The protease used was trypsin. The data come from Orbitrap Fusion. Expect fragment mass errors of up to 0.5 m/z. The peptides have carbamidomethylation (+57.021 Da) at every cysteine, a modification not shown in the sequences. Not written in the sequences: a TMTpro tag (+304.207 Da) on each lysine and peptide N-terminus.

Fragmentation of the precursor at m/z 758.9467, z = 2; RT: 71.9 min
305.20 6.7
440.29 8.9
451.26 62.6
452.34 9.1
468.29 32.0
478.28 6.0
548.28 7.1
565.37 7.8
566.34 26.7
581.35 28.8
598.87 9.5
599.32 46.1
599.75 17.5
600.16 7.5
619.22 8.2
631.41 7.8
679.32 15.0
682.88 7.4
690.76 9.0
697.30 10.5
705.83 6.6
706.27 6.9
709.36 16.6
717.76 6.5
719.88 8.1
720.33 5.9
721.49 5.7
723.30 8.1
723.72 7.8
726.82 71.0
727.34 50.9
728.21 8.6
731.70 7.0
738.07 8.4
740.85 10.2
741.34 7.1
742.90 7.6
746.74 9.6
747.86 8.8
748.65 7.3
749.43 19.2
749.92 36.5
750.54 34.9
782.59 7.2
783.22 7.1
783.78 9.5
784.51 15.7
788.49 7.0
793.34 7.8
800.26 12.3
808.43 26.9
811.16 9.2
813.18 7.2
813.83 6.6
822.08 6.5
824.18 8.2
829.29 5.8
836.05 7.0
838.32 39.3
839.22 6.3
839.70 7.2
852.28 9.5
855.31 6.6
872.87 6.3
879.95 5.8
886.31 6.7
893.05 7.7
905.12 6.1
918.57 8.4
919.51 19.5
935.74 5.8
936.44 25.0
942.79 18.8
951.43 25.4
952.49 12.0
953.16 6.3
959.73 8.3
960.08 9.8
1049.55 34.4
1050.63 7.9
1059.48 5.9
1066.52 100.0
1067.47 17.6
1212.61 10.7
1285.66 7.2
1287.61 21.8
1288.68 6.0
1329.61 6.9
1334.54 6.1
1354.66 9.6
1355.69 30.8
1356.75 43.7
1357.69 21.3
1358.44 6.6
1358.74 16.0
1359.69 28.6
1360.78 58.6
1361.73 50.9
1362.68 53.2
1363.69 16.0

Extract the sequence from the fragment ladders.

With a charge of 2+, the precursor at m/z 758.9467 amounts to 1515.879 Da as a neutral molecule.

The y-ion series, read from the C-terminus, with a start of 19.018 (water plus a proton):
y1 451.26: +432.24 = K(+304.21)
y2 566.34: +115.08 = D
y3 679.32: +112.98 = L/I
y4 808.43: +129.11 = E
y5 936.44: +128.01 = Q
y6 1049.55: +113.11 = L/I
Spacing between the final y ion and MH+: 467.34 = Y with the terminal +304.21

Take a proton (1.007) as the start and read the b series from the N-terminus:
b1 468.29: +467.28 = Y with the terminal +304.21
b2 581.35: +113.06 = L/I
b3 709.36: +128.01 = Q
b4 838.32: +128.96 = E
b5 951.43: +113.11 = L/I
b6 1066.52: +115.09 = D
Whole peptide (MH+, less water) minus the last b ion: 432.36 = K(+304.21)

YLQELDK matches; calculated mass 1515.879 Da. The ladders do not distinguish L from I.

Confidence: almost certain, 99%
Peak assignments: a1 at 440.29 | y1 at 451.26 | y1 M+1 at 452.34 | b1 at 468.29 | y2-H2O at 548.28 | y2 at 566.34 | b2 at 581.35 | y3 at 679.32 | b3 at 709.36 | precursor-H2O++ at 749.92 | y4 at 808.43 | b4 at 838.32 | b4 M+1 at 839.22 | y5 at 936.44 | b5 at 951.43 | b5 M+1 at 952.49 | y6 at 1049.55 | y6 M+1 at 1050.63 | b6 at 1066.52 | b6 M+1 at 1067.47